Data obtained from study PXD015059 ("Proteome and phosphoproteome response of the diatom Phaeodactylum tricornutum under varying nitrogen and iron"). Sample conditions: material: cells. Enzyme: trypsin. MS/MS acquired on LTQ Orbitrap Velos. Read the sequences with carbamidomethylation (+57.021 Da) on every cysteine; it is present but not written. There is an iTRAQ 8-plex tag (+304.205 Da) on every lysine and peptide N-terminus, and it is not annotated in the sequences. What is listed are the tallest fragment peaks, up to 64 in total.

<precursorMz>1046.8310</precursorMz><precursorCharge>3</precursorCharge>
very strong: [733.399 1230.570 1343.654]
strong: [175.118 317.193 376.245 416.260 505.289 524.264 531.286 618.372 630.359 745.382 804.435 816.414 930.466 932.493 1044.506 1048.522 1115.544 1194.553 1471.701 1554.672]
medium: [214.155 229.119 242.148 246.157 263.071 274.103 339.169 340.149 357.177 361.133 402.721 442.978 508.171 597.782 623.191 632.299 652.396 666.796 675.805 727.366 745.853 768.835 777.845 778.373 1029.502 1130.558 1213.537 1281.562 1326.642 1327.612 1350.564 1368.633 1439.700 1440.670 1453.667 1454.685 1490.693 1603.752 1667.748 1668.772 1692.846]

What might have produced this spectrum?
AEIDAQDM(+15.99)SSADLQIDANNADVDVAAR
ID confidence: 99%

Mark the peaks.
1230.570 y(12), 1343.654 y(13), 733.399 b(4), 932.493 b(6), 1115.544 y(11), 618.372 b(3), 1044.506 y(10), 416.260 y(4), 804.435 b(5), 630.359 y(6), 531.286 y(5), 930.466 y(9), 317.193 y(3), 505.289 b(2), 1194.553 b(8), 1471.701 y(14), 745.382 y(7), 376.245 b(1), 1554.672 b(12), 175.118 y(1), 816.414 y(8), 361.133 SSAD internal, 1454.685 y(14)-NH3, 246.157 y(2), 1213.537 y(12)-NH3, 242.148 LQ internal, 357.177 DLQ internal, 1368.633 b(10), 229.119 ID internal, 1326.642 y(13)-NH3, 1667.748 b(13), 727.366 y(7)-H2O, 214.155 LQ-CO internal, 1281.562 b(9), 1490.693 b(12)-CH4SO, 1453.667 y(14)-H2O, 274.103 SAD internal, 1029.502 b(7)-H2O, 1130.558 b(8)-CH4SO

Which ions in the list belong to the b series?
b1, b2, b3, b4, b5, b6, b8, b9, b10, b12 and b13.